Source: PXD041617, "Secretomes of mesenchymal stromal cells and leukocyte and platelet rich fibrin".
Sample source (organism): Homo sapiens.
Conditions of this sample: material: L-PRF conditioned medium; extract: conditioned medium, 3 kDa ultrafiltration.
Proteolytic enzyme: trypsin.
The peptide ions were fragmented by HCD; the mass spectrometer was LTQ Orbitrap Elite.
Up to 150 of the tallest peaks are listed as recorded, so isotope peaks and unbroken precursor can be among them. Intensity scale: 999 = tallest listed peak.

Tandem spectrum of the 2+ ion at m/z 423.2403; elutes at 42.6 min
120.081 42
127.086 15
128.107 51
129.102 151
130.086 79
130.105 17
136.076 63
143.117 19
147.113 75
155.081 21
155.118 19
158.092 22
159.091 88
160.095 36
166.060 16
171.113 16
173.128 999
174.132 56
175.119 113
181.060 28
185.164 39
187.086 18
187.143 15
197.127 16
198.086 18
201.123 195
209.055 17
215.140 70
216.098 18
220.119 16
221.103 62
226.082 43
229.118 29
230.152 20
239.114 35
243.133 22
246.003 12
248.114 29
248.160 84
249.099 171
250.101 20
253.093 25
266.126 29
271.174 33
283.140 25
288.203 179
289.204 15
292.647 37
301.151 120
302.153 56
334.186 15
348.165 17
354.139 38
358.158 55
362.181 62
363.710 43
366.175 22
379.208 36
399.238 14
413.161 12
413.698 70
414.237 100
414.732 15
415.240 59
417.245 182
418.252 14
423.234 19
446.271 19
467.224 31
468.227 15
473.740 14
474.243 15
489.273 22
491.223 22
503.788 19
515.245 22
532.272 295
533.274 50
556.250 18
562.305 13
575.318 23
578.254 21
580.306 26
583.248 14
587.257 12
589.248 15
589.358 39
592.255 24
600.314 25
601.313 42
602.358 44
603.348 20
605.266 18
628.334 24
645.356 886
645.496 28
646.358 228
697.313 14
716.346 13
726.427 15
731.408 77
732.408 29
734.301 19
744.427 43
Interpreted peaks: 175.12 y1 +R, 288.20 y2 +I, 417.25 y3 +E, 532.27 y4 +D, 645.36 y5 +I, 744.43 y6 +V, 201.12 b2 +TV, 158.09 y1-NH3, 271.17 y2-NH3, 399.24 y3-H2O, 515.25 y4-NH3, 628.33 y5-NH3, 363.71 y6-H2O^2+, 173.13 a2, 414.24 precursor-H2O^2+, 215.14 internal EI-CO, 229.12 internal ID, 243.13 internal EI, 358.16 internal IDE, 174.13 a2 M+1, 289.20 y2 M+1, 418.25 y3 M+1, 533.27 y4 M+1, 646.36 y5 M+1
Sequences that fit:
1. TVIDEIR (99%)
Molecular formula: C36H64N10O13
Calculated mass: 844.4654 Da
Mass error: +0.7 ppm
Share of listed intensity explained: 57%
Cleavages seen: 6 of 6